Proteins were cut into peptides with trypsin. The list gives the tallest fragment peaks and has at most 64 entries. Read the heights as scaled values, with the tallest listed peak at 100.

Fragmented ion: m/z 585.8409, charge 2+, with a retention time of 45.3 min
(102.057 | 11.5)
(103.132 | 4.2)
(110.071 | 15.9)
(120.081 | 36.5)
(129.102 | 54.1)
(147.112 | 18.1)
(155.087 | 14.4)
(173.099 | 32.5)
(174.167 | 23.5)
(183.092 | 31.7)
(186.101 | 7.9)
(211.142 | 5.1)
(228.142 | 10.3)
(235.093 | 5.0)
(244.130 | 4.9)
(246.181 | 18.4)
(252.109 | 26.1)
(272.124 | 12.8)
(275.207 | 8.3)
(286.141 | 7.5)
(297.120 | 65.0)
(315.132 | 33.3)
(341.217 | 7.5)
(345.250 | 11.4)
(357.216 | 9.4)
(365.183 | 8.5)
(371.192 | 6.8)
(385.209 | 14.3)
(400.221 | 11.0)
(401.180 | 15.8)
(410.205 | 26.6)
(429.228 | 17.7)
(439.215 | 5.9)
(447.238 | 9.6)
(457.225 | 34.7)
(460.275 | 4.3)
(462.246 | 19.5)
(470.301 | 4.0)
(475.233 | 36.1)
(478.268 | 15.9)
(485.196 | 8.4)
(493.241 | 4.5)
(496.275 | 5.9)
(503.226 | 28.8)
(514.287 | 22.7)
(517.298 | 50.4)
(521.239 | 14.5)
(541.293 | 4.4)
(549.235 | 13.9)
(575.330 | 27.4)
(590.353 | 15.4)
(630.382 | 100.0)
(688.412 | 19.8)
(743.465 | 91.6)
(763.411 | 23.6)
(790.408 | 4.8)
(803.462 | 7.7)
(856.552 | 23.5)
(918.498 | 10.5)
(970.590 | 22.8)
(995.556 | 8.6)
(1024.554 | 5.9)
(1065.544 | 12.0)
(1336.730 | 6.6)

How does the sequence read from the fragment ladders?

A precursor at m/z 585.8409 with charge 2+ means a neutral mass of 1169.667 Da.

y-ion ladder, read starting at the C-terminus, from H2O plus a proton (19.018):
y1 147.112: +128.094 = K
y2 246.181: +99.069 = V
y3 345.250: +99.069 = V
y4 460.275: +115.025 = D
y5 517.298: +57.023 = G
y6 630.382: +113.084 = L/I
y7 743.465: +113.083 = L/I
y8 856.552: +113.087 = L/I
y9 970.590: +114.038 = N
The last y ion falls 200.08 short of MH+, which corresponds to a gap consistent with A + E

From the N-terminus, the b series, with one proton (1.007) as its origin:
b? 315.132: +314.125 = a gap consistent with Q + W
b? 541.293: +226.161 = perhaps L/I + L/I
b? 1024.554: +483.261 = residues left unassigned
Step from the last b ion to MH+ less water: 128.11 = K

Sequence with mass gaps: <gap 200.08>NLLLGDVVK. Mass does not tell L from I, so L stands for either.

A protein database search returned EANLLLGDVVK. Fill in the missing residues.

The gap of 200.08 is EA, calculated 200.080.
Calculated mass 1169.666 Da; observed 1169.667 Da.

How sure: 0.99
What each peak is: y1 147.112, y2 246.181, y3 345.250, y4 460.275, y5 517.298, y6 630.382, y7 743.465, y8 856.552, y9 970.590, b3 315.132, b5 541.293, b10 1024.554, y1-H2O 129.102, b3-H2O 297.120, b4-H2O 410.205, a1 102.057, internal GDV 272.124, internal LGD 286.141, internal NLL 341.217, internal GDVV 371.192, internal LGDV 385.209